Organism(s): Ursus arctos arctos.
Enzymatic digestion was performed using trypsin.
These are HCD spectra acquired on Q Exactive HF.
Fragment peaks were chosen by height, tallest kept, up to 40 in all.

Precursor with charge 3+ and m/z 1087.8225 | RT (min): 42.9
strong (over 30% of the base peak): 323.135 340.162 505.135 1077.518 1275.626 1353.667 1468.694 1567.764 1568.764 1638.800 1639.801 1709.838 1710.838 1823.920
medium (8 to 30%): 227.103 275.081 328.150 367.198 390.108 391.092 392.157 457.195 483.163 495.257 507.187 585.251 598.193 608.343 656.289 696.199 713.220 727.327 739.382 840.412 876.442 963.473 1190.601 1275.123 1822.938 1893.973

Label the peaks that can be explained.
367.198 is y3 +GYK, 495.257 is y4 +Q, 608.343 is y5 +L, 739.382 is y6 +M, 876.442 is y7 +H, 963.473 is y8 +S, 1077.518 is y9 +N, 1190.601 is y10 +I, 1353.667 is y11 +Y, 1468.694 is y12 +D, 1567.764 is y13 +V, 1638.800 is y14 +A, 1709.838 is y15 +A, 1893.973 is y17 +AL, 1275.123 is y23²⁺, 323.135 is b3 +[-17.0265]-QPN, 483.163 is b4 +C[+57.0215], 598.193 is b5 +D, 713.220 is b6 +D, 696.199 is b6-NH3, 227.103 is internal PE, 275.081 is internal NC[+57.0215], 328.150 is internal PET, 390.108 is internal NC[+57.0215]D, 391.092 is internal C[+57.0215]DD, 457.195 is internal PETE, 505.135 is internal NC[+57.0215]DD, 585.251 is internal PETEQ, 656.289 is internal PETEQA, 1275.626 is y23²⁺ M+1, 1568.764 is y13 M+1, 1639.801 is y14 M+1, 1710.838 is y15 M+1

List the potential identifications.
#1 [-17.0265]-QPNC[+57.0215]DDPETEQAALAAVDYINSHMLQGYK 99%